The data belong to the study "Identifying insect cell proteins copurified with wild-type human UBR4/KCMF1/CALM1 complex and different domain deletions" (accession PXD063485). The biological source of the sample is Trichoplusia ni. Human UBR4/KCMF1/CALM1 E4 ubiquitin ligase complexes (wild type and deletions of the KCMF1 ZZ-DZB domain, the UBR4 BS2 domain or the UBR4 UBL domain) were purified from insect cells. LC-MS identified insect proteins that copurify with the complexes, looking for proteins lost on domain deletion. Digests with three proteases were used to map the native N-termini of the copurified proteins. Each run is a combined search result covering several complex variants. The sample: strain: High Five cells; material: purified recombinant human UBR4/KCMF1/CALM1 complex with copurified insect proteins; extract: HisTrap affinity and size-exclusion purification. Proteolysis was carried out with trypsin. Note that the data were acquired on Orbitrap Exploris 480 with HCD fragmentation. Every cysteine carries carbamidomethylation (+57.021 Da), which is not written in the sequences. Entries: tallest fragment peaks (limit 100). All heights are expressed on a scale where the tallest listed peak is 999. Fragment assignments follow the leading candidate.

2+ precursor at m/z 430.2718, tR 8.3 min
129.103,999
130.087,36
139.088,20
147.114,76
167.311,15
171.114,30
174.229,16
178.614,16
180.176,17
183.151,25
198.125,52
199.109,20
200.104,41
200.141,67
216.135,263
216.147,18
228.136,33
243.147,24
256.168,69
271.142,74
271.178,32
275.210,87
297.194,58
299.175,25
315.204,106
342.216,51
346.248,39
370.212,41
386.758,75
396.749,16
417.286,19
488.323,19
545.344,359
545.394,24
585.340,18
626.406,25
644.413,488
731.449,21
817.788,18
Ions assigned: y1 (147.114), y2 (275.210), y3 (346.248), y4 (417.286), y5 (488.323), y6 (545.344), y7 (644.413), y8++ (386.758), b2 (216.135), b3 (315.204), b7 (585.340), y1-H2O (129.103), y1-NH3 (130.087), b2-H2O (198.125), b2-NH3 (199.109), b3-H2O (297.194), int GAA (200.104), int AK (200.141), int VGA (228.136), int GAAA (271.142), int AAK (271.178), int VGAA (299.175), int AAAK (342.216)
Match: SKVGAAAKK
How sure: near certain
Lower-ranked matches: n/a
Monoisotopic mass: 858.5287 Da | Bond coverage: 8 of 8 | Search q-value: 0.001 | Protein match: 40S ribosomal protein S24 (LOC113494829, A0A7E5VLP1) | Residues: 124-132 | Species: Trichoplusia ni | Stretches of unproven order: none